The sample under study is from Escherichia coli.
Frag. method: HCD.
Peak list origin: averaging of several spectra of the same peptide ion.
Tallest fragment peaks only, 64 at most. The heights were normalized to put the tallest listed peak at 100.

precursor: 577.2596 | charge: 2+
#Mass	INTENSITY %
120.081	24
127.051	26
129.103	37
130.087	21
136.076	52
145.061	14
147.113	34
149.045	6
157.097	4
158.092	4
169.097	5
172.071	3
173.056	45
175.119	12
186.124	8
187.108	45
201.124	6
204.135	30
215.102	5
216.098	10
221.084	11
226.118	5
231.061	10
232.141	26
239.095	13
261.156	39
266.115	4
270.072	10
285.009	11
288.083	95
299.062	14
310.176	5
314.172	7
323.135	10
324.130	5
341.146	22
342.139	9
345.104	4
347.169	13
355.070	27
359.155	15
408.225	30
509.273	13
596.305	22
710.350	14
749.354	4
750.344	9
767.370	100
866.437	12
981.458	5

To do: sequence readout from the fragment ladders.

Precursor: m/z 577.2596; charge: 2+; neutral mass: 1152.505 Da.

y ions: C-terminus first, starting mass water plus a proton (19.018):
y1 147.113: +128.095 = K
y2 204.135: +57.022 = G
y3 261.156: +57.021 = G
y4 408.225: +147.069 = F
y5 509.273: +101.048 = T
y6 596.305: +87.032 = S
y7 710.350: +114.045 = N
y8 767.370: +57.020 = G
y9 866.437: +99.067 = V
y10 981.458: +115.021 = D
From the last y ion up to MH+: 172.05 = possibly D + G (order not shown)

b series, N-terminal residue first, counted from a proton (1.007):
b2 173.056: +172.049 = possibly D + G (order not shown)
b3 288.083: +115.027 = D

What the steps support is {172.049}DVGNSTFGGK; they leave the rest open.

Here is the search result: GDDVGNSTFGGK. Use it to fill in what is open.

172.049 = GD (calculated 172.048)
Whole peptide: calculated 1152.505 Da, measured 1152.505.

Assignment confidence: high
Ions assigned: 120.081 (imm(F)); 129.103 (y1-H2O); 130.087 (y1-NH3); 145.061 (a2); 147.113 (y1); 157.097 (VG internal); 172.071 (GN internal); 173.056 (b2); 186.124 (y2-H2O); 187.108 (y2-NH3); 204.135 (y2); 215.102 (DV internal); 231.061 (DD internal); 261.156 (y3); 270.072 (b3-H2O); 288.083 (b3); 347.169 (y7-NH3 2+); 408.225 (y4); 509.273 (y5); 596.305 (y6); 710.350 (y7); 749.354 (y8-H2O); 750.344 (y8-NH3); 767.370 (y8); 866.437 (y9); 981.458 (y10)